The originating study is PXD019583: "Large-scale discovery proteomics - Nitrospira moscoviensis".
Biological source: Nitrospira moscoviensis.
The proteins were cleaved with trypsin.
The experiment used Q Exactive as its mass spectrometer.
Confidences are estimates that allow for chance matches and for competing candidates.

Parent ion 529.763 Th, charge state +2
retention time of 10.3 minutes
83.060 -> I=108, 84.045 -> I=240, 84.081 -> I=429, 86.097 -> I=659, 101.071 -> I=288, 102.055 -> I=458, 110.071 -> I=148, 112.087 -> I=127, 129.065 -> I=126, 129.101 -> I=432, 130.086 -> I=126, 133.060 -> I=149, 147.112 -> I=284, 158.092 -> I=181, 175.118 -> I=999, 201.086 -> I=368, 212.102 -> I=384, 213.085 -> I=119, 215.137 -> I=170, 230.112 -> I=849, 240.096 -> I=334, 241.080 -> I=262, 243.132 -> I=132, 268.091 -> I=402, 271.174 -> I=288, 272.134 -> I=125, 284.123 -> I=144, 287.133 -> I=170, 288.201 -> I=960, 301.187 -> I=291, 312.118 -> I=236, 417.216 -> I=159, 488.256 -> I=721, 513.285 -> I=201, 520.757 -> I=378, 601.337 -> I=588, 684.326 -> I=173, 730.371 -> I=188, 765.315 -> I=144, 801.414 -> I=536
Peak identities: 84.045 = immonium E-18, 86.097 = immonium L/I, 101.071 = a1, 102.055 = immonium E, 112.087 = immonium R-17, 158.092 = y1-17, 175.118 = y1, 201.086 = EA internal, 215.137 = EI-28 internal, 230.112 = a2, 240.096 = b2-18, 241.080 = b2-17, 243.132 = EI internal, 272.134 = y2-17, 312.118 = b3-17, 417.216 = y3, 488.256 = y4, 520.757 = parent-18^2, 601.337 = y5, 730.371 = y6, 801.414 = y7
Candidate: QEAEIAQNR [99%]
Cleavages seen: 6 of 8
Protein's organism: Nitrospira moscoviensis
Measured neutral mass: 1057.511 Da